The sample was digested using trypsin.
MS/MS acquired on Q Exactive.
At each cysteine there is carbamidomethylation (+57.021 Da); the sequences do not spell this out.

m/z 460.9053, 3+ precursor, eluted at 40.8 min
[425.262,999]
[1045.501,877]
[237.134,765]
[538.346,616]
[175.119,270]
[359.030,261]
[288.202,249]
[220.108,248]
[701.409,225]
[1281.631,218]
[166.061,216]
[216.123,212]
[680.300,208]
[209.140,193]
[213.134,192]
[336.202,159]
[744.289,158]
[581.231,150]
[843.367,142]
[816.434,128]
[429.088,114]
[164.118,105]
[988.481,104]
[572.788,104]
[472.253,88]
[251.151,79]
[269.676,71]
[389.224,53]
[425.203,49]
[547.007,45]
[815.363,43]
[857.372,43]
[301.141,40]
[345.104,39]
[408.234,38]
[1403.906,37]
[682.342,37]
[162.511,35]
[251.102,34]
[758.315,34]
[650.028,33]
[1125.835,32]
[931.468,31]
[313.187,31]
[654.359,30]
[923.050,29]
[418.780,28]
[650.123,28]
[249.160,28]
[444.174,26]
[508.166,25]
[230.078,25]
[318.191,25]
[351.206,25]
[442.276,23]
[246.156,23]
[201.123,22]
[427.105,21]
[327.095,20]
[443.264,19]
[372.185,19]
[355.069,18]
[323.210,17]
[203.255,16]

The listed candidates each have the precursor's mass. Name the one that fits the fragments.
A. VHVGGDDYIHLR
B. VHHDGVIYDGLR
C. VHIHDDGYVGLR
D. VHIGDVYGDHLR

Chosen: A (VHVGGDDYIHLR). How many b and y ions match? 18 for A, 5 for B, 5 for C and 7 for D.

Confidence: 0.99
Ions assigned:
m/z 175.119: y1
m/z 209.140: a2
m/z 213.134: y3++
m/z 230.078: internal GGD
m/z 237.134: b2
m/z 251.151: internal IH
m/z 269.676: y4++
m/z 288.202: y2
m/z 318.191: b3-H2O
m/z 336.202: b3
m/z 345.104: internal GGDD
m/z 351.206: y5++
m/z 408.234: y3-NH3
m/z 425.262: y3
m/z 538.346: y4
m/z 572.788: y10++
m/z 680.300: b7
m/z 701.409: y5
m/z 815.363: a8
m/z 816.434: y6
m/z 843.367: b8
m/z 931.468: y7
m/z 988.481: y8
m/z 1045.501: y9
m/z 1281.631: y11